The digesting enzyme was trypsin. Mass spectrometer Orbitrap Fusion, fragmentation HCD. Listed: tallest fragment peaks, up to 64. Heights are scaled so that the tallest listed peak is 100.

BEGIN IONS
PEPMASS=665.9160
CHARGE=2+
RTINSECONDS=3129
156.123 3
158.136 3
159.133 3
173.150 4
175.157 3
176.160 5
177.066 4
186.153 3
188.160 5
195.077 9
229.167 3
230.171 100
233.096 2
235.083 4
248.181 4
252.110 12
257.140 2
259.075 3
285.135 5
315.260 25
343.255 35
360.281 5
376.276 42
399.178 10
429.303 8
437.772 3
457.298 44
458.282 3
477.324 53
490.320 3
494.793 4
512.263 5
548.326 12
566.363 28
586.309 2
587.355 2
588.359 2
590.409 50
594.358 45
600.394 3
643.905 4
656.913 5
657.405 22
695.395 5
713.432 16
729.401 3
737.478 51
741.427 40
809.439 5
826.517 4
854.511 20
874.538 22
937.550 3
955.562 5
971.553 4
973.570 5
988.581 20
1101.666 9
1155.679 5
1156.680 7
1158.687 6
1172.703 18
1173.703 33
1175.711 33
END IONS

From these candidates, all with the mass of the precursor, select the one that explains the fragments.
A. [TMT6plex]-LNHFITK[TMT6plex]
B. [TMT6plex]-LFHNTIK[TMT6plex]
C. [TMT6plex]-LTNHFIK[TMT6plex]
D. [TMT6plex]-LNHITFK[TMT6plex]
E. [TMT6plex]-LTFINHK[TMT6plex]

[TMT6plex]-LNHFITK[TMT6plex], candidate A. Match counts for b and y ions: 14 for A, 8 for B, 6 for C, 10 for D and 5 for E.

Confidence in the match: 99%
Peak labels: 230.171 -> whole tag | 252.110 -> int NH | 257.140 -> int HF-CO | 285.135 -> int HF | 315.260 -> a1 | 343.255 -> b1 | 376.276 -> y1 | 399.178 -> int NHF | 429.303 -> a2 | 437.772 -> y5(2+) | 457.298 -> b2 | 477.324 -> y2 | 494.793 -> y6(2+) | 512.263 -> int NHFI | 566.363 -> a3 | 590.409 -> y3 | 594.358 -> b3 | 656.913 -> precursor-H2O(2+) | 657.405 -> precursor-NH3(2+) | 713.432 -> a4 | 737.478 -> y4 | 741.427 -> b4 | 826.517 -> a5 | 854.511 -> b5 | 874.538 -> y5 | 937.550 -> b6-H2O | 955.562 -> b6 | 971.553 -> y6-NH3 | 988.581 -> y6